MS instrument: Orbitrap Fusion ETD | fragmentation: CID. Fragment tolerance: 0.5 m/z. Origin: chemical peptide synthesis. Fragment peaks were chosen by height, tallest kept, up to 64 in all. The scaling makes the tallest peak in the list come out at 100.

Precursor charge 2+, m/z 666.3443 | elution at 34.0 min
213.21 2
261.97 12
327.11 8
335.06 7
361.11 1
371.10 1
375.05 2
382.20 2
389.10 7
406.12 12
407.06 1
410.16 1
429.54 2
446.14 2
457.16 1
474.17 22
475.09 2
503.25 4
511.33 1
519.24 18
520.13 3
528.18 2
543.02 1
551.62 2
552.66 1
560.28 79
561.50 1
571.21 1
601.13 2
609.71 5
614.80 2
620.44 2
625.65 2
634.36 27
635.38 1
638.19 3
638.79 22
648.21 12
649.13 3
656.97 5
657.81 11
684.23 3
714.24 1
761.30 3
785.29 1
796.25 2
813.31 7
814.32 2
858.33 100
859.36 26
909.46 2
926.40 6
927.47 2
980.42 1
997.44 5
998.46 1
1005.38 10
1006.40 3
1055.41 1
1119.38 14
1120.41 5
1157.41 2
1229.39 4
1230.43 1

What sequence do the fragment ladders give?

With a charge of 2+, the precursor at m/z 666.3443 amounts to 1330.674 Da as a neutral molecule.

The y ions, taken from the C-terminus, build up from water plus a proton (19.018):
y2 335.06: +316.04 = a gap, perhaps C(+57.02) + R
y3 406.12: +71.06 = A
y4 519.24: +113.12 = L/I
y5 648.21: +128.97 = E
y6 761.30: +113.09 = L/I
y7 858.33: +97.03 = P
y8 1005.38: +147.05 = a mass that would fit F, or M(+15.99)
y9 1119.38: +114.00 = N
The whole peptide (MH+) lies 212.30 above the last y ion, matching a gap, perhaps D + P, or L/I + V

Beginning at a proton (1.007), read the b ions from the N-terminus:
b ion 327.11: +326.10 = a mass that would fit Y + Y
b ion 474.17: +147.06 = a mass that would fit F, or M(+15.99)
b ion 571.21: +97.04 = P
b ion 684.23: +113.02 = L/I
b ion 813.31: +129.08 = E
b ion 926.40: +113.09 = L/I
b ion 997.44: +71.04 = A
b ion 1157.41: +159.97 = C(+57.02)
The whole peptide (MH+ - H2O) lies 156.26 above the last b ion, matching R

Result: [212.30 Da]N[147.06 Da]PLELAC[Carbamidomethyl]R, incomplete where a mass is shown. Leu and Ile weigh the same, so both are written L.

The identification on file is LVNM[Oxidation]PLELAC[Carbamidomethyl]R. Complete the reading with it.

212.30 Da is LV, whose residues add up to 212.152.
147.06 Da is M[Oxidation], whose residues add up to 147.035.
Calculated mass 1330.674 Da; observed 1330.674 Da.

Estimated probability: 0.99
Fragment matches: {"858.33": "y7", "560.28": "y9^2", "859.36": "y7 isotope", "474.17": "b4", "519.24": "y4", "1119.38": "y9", "406.12": "y3", "648.21": "y5", "1005.38": "y8", "327.11": "b3", "813.31": "b7", "335.06": "y2", "389.10": "y3-NH3", "926.40": "b8", "609.71": "y10^2", "1120.41": "y9 isotope", "997.44": "b9", "503.25": "y8^2", "761.30": "y6", "1006.40": "y8 isotope", "649.13": "y5 isotope", "684.23": "b6", "520.13": "y4 isotope", "1157.41": "b10", "796.25": "b7-NH3", "475.09": "b4 isotope", "909.46": "b8-NH3", "814.32": "b7 isotope", "927.47": "b8 isotope", "407.06": "y3 isotope", "998.46": "b9 isotope", "571.21": "b5"}